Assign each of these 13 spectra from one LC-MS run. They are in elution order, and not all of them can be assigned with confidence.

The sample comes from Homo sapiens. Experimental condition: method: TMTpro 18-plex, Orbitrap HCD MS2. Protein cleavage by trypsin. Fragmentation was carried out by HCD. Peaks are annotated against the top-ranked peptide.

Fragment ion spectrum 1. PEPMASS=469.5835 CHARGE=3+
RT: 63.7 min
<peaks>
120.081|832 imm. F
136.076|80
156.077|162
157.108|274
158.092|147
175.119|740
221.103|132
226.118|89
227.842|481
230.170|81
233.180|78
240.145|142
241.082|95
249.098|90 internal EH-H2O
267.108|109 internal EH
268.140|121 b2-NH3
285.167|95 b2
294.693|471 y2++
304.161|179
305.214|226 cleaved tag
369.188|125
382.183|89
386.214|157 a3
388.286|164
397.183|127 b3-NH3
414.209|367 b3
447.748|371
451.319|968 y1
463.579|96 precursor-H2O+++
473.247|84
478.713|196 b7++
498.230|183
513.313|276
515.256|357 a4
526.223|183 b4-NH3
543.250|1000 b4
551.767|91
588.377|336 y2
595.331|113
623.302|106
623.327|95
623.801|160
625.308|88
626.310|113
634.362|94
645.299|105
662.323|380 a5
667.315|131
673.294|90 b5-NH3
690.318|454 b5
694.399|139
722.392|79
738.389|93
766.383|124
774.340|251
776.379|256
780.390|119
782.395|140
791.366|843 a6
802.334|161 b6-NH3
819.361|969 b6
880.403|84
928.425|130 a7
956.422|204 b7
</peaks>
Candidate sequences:
- RQEEFEHK(tmtpro) (confident)

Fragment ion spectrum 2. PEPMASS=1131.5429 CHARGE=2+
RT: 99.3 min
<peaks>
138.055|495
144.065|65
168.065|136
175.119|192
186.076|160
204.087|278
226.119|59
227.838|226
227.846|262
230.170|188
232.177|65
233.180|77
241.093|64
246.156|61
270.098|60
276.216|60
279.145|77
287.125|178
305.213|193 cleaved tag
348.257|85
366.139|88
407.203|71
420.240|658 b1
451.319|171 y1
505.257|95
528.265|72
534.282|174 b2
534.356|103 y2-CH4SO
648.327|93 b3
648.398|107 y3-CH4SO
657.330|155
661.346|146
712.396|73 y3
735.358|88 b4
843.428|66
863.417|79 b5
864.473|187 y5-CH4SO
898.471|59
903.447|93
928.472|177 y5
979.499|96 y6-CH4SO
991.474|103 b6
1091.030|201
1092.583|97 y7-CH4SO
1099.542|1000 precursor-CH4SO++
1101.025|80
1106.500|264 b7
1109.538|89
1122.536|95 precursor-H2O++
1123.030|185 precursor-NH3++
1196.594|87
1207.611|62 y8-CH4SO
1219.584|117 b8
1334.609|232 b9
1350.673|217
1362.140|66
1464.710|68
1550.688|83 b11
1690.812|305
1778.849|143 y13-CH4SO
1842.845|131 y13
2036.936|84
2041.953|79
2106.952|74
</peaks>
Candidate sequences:
- (tmtpro)-N(deam)NNSQQDIDSENM(ox)K(tmtpro) (confident)

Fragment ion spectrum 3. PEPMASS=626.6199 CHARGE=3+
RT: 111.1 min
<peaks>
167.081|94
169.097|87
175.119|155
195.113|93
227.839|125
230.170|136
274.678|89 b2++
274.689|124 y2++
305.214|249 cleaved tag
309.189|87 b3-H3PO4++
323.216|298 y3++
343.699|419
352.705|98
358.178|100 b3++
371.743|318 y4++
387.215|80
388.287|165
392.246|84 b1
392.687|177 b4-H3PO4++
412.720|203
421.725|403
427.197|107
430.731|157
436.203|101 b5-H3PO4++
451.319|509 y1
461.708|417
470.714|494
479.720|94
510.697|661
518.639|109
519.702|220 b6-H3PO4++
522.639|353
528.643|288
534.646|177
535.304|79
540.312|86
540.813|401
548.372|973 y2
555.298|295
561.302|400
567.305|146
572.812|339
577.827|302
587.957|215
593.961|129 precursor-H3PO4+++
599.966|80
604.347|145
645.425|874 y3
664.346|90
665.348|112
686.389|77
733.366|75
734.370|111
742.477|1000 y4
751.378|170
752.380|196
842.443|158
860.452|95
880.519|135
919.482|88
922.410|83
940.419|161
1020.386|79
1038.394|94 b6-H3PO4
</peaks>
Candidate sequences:
- (tmtpro)-SRS(ph)S(ph)SS(ph)PPPK(tmtpro) (leaning)
- (tmtpro)-SRS(ph)SS(ph)S(ph)PPPK(tmtpro) (doubtful)

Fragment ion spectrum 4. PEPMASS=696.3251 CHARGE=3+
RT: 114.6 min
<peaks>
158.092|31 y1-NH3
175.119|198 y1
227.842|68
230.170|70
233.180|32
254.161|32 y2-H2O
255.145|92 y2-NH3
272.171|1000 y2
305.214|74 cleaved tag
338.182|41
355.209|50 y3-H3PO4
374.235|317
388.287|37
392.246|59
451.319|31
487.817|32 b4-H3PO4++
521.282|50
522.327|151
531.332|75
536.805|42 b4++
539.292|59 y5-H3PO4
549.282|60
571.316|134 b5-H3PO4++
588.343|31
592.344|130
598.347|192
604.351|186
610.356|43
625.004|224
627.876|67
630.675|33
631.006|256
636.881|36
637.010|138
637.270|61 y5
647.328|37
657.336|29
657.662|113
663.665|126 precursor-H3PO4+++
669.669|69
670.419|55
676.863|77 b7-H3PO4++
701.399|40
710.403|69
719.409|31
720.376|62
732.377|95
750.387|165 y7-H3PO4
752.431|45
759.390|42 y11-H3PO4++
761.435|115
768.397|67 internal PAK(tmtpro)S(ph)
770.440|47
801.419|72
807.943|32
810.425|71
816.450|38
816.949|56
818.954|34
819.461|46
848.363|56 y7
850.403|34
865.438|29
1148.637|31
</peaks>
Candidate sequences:
- (tmtpro)-S(ph)PAK(tmtpro)S(ph)PNPST(ph)PR (confident)

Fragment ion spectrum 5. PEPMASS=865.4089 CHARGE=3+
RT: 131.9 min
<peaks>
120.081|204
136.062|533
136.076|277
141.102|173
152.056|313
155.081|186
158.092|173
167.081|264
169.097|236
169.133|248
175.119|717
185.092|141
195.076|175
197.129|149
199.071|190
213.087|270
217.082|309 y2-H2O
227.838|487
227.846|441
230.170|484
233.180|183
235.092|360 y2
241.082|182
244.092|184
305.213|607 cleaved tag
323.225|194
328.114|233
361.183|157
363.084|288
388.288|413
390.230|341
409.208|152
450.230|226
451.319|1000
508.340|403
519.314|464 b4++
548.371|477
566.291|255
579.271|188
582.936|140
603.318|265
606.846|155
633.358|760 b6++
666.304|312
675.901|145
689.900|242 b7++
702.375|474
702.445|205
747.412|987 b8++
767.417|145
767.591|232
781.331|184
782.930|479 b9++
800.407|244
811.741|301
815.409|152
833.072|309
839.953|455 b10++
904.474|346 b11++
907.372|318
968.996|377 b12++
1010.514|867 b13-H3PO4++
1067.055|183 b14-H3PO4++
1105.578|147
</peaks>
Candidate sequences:
- (tmtpro)-NK(tmtpro)ADNNIDANEET(ph)LETD (confident)

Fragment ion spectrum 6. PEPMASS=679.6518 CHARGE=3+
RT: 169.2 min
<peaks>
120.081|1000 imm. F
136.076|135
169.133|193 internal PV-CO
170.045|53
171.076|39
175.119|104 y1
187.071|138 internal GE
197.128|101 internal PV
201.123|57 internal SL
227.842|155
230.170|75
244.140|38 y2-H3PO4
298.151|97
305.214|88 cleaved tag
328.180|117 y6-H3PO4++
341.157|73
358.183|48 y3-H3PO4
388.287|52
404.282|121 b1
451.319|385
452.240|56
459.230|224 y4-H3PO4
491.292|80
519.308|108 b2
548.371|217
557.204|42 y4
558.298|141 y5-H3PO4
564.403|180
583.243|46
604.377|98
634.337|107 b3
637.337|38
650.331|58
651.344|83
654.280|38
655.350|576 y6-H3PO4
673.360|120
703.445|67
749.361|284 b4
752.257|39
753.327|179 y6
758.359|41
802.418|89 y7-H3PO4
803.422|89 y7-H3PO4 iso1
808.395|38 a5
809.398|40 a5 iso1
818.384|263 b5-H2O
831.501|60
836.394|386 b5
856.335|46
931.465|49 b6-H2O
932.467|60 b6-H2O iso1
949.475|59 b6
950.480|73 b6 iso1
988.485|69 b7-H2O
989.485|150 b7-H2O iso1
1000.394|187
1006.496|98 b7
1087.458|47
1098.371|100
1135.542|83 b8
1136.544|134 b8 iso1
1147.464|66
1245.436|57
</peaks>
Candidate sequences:
- (tmtpro)-VDDDSLGEFPVTNS(ph)R selected as M+2 (confident)

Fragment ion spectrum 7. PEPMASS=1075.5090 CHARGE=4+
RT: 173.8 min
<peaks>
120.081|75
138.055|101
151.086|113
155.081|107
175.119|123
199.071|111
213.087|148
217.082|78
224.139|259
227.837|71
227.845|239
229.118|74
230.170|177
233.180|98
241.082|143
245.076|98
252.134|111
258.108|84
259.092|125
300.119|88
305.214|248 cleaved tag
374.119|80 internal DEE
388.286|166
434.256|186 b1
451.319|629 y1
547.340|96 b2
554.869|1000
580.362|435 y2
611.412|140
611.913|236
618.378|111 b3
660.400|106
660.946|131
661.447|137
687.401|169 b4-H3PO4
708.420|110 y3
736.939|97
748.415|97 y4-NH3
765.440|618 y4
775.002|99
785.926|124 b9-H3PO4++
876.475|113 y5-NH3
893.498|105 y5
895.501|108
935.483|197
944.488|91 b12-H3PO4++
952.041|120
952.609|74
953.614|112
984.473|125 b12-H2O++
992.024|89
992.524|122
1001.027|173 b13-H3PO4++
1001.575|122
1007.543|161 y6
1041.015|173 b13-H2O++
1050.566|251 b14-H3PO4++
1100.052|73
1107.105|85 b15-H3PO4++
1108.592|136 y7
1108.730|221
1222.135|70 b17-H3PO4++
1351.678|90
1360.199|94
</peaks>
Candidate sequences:
- (tmtpro)-ELAS(ph)QK(tmtpro)GS(ph)VSETIVIDDEEDM(ox)ETNQGQEK(tmtpro) selected as M+1 (leaning)
- (tmtpro)-ELAS(ph)QK(tmtpro)GSVS(ph)ETIVIDDEEDM(ox)ETNQGQEK(tmtpro) selected as M+1 (doubtful)
- (tmtpro)-ELASQK(tmtpro)GS(ph)VS(ph)ETIVIDDEEDM(ox)ETNQGQEK(tmtpro) selected as M+1 (doubtful)

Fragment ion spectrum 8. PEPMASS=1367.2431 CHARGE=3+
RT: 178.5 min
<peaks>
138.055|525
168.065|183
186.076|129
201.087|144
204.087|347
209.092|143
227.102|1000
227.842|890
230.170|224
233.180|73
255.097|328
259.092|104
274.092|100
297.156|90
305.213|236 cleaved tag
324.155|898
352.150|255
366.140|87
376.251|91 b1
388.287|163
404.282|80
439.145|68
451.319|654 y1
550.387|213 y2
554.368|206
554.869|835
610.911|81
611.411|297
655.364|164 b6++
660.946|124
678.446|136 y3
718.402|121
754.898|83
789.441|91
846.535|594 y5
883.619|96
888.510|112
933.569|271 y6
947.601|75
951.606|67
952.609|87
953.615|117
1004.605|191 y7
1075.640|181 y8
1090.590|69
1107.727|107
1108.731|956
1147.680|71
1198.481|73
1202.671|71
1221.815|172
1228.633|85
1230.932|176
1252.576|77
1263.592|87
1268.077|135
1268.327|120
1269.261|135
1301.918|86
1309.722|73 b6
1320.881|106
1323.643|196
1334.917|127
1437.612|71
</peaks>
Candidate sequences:
- (tmtpro)-AEK(tmtpro)QEDS(ph)ES(ph)S(ph)EEESDS(ph)EEAAASPAQVK(tmtpro) (doubtful)
- (tmtpro)-AEK(tmtpro)QEDS(ph)ES(ph)SEEES(ph)DS(ph)EEAAASPAQVK(tmtpro) (doubtful)
- (tmtpro)-AEK(tmtpro)QEDS(ph)ESS(ph)EEES(ph)DS(ph)EEAAASPAQVK(tmtpro) (doubtful)
- (tmtpro)-AEK(tmtpro)QEDS(ph)ES(ph)S(ph)EEES(ph)DSEEAAASPAQVK(tmtpro) (doubtful)

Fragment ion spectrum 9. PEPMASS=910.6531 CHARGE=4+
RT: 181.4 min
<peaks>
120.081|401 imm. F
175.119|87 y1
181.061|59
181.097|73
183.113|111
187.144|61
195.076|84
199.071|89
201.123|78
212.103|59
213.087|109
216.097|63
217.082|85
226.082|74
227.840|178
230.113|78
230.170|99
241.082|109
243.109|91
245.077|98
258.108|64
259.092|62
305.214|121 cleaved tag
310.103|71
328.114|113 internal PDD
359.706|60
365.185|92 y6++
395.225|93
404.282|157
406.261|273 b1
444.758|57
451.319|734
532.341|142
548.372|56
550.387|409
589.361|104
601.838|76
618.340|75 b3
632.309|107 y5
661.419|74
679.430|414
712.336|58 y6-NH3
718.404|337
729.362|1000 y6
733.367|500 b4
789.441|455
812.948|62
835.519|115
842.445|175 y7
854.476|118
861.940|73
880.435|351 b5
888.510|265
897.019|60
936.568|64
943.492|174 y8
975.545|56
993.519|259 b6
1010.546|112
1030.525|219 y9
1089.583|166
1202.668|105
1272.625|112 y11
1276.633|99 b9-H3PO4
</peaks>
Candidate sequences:
- (tmtpro)-TPDDFLN(deam)S(ph)VDEM(ox)DTGDTINQSTLPSQQNR (fairly confident)

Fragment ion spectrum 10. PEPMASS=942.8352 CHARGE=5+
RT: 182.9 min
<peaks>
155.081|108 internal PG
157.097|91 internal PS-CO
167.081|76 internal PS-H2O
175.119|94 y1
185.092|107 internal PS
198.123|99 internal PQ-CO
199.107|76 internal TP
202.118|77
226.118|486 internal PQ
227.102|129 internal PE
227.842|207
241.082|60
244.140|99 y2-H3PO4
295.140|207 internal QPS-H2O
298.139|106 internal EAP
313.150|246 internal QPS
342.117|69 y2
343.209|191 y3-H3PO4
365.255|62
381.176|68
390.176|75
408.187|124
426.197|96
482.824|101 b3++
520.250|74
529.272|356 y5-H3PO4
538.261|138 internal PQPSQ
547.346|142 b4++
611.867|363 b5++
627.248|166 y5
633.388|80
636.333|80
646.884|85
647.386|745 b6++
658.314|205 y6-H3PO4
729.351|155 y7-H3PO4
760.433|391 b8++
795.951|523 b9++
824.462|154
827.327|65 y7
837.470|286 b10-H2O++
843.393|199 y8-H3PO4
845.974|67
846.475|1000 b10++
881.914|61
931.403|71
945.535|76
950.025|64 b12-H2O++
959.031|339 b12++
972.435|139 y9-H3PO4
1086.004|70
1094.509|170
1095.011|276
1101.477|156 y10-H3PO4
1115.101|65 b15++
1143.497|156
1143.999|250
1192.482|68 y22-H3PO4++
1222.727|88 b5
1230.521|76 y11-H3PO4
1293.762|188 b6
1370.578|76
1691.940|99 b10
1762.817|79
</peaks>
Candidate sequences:
- (tmtpro)-NK(tmtpro)IEEAPEATPQPSQPGPSS(ph)PISLS(ph)AEEENAEGEVS(ph)R (doubtful)
- (tmtpro)-NK(tmtpro)IEEAPEATPQPSQPGPSS(ph)PIS(ph)LSAEEENAEGEVS(ph)R (doubtful)
- (tmtpro)-NK(tmtpro)IEEAPEATPQPSQPGPS(ph)S(ph)PISLSAEEENAEGEVS(ph)R (doubtful)
- (tmtpro)-NK(tmtpro)IEEAPEATPQPSQPGPSSPIS(ph)LS(ph)AEEENAEGEVS(ph)R (doubtful)

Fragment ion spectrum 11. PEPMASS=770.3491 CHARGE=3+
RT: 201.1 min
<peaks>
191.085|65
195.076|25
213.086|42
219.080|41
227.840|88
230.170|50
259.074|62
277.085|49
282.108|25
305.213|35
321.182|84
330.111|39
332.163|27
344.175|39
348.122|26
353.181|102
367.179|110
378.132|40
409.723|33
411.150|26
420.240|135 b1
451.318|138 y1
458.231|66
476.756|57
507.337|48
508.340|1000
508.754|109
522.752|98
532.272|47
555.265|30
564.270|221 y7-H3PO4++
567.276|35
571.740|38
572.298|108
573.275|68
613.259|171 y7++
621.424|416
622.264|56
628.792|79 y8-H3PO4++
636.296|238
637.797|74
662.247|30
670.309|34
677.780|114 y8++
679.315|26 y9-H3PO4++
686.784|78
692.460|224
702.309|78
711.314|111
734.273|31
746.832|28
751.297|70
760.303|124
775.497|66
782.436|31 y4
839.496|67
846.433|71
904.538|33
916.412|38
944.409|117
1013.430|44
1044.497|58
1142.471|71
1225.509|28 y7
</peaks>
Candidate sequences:
- (tmtpro)-DPAAGHTEES(ph)M(ox)TDDK(tmtpro) selected as M+1 (doubtful)
- (tmtpro)-DPAAGHT(ph)EESM(ox)TDDK(tmtpro) selected as M+1 (doubtful)

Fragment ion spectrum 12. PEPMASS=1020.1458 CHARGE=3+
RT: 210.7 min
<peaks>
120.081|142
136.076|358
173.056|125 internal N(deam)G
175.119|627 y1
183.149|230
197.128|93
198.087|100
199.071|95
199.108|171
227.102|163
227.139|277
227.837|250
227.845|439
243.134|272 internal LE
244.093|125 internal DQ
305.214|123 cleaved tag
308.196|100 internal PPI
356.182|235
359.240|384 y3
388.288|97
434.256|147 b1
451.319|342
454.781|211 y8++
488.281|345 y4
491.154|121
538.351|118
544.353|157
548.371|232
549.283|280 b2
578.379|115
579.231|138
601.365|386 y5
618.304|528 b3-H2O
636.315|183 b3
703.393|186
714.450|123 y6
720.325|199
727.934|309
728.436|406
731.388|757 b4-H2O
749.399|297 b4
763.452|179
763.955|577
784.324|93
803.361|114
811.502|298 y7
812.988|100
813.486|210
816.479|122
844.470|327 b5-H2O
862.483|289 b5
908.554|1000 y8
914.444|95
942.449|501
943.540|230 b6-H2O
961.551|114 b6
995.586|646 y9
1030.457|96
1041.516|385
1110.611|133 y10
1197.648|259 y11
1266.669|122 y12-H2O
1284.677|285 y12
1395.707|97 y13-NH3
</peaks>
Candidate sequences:
- (tmtpro)-EDSILVN(deam)GAC(cam)S(ph)DQSSDSPPILEAIR (fairly confident)

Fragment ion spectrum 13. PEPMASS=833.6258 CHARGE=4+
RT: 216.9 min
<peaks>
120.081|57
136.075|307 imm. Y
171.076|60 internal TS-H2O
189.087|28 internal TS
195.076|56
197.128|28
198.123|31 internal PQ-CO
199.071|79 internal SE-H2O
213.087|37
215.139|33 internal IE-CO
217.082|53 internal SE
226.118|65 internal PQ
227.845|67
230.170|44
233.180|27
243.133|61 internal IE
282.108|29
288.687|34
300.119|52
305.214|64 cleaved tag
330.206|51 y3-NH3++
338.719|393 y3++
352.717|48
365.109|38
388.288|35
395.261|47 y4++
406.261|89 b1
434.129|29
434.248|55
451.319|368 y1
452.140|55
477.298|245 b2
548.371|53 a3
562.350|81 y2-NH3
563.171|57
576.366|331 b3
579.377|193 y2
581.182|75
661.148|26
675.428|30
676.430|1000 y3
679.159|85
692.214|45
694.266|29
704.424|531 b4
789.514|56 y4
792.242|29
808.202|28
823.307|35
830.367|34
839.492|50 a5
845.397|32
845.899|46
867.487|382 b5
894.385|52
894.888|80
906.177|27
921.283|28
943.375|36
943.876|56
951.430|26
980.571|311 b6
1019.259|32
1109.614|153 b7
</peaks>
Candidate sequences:
- (tmtpro)-TAVQYIES(ph)S(ph)DS(ph)EEIETSELPQK(tmtpro) (doubtful)
- (tmtpro)-TAVQYIESS(ph)DS(ph)EEIETS(ph)ELPQK(tmtpro) (doubtful)
- (tmtpro)-TAVQYIES(ph)S(ph)DSEEIETS(ph)ELPQK(tmtpro) (doubtful)
- (tmtpro)-TAVQYIESSDS(ph)EEIET(ph)S(ph)ELPQK(tmtpro) (doubtful)